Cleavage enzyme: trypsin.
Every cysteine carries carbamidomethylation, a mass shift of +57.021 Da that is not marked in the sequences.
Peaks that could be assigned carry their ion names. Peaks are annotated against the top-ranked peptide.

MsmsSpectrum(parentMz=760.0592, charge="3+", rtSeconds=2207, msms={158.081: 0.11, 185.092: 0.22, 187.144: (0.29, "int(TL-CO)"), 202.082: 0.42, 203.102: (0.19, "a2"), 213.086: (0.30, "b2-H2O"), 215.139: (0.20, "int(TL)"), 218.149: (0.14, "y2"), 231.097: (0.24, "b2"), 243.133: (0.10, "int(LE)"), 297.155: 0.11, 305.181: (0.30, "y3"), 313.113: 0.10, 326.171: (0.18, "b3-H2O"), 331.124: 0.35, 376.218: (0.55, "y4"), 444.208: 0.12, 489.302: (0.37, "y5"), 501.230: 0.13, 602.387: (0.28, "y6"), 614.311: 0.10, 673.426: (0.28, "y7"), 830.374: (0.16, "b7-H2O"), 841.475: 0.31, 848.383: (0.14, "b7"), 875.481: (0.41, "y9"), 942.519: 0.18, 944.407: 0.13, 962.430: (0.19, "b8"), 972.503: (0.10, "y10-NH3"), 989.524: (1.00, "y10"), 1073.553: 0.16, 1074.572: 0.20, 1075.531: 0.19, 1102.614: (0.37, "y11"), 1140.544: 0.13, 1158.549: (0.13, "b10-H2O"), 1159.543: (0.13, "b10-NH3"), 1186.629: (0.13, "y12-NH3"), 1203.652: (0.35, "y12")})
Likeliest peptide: ETLETHHNITINDSALIASAK
Reliability: 99%
Formula: C97H160N28O35
Theoretical neutral mass: 2277.1601 Da
Matched intensity: 69%
Backbone bonds with an ion: 13 of 20
Protein: Chaperone protein ClpB (clpB, P71404)
Residues: 352-372
Taxon: Helicobacter pylori
Neutral mass: 2277.156 Da
Residues the ladder does not order: E1-T2, L3-H7, D13-S14, A20-K21
Looks chimeric with: NSEIMTPAQVELGK, charge 2, m/z 758.89; its peaks: 202.082 b2, 331.124 b3, 444.208 b4, 841.475 y8, 942.519 y9